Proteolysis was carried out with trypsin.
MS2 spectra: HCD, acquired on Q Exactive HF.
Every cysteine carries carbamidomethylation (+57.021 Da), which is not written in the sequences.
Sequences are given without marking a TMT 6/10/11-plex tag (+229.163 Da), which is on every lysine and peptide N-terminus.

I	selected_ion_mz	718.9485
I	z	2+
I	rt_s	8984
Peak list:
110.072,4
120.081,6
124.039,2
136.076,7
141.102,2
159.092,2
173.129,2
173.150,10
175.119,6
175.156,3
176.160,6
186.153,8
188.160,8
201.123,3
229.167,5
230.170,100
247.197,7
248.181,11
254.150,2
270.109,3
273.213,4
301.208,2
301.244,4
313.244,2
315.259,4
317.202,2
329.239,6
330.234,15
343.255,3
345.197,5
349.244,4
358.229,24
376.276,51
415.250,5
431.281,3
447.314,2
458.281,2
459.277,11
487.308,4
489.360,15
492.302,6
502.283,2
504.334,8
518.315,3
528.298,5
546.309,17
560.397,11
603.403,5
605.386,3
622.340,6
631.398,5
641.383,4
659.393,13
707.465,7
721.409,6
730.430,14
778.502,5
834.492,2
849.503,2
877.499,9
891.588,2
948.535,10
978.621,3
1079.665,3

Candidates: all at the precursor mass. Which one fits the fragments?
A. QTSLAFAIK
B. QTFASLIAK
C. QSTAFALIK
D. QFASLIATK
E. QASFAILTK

A

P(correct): 99%
Fragment ions: 120.08 = Imm-F, 173.13 = internal SL-CO, 201.12 = internal SL, 230.17 = cleaved tag, 330.23 = a1, 358.23 = b1, 376.28 = y1, 431.28 = a2, 459.28 = b2, 489.36 = y2, 518.32 = a3, 528.30 = b3-H2O, 546.31 = b3, 560.40 = y3, 631.40 = a4, 641.38 = b4-H2O, 659.39 = b4, 707.47 = y4, 730.43 = b5, 778.50 = y5, 849.50 = a6, 877.50 = b6, 891.59 = y6, 948.54 = b7, 978.62 = y7, 1079.67 = y8
Likely interfering peptide: QTYVLTGM(ox)EGDLVQK (3+, m/z 719.40): 504.33 = y2, 603.40 = y3, 622.34 = b3, 721.41 = b4, 834.49 = b5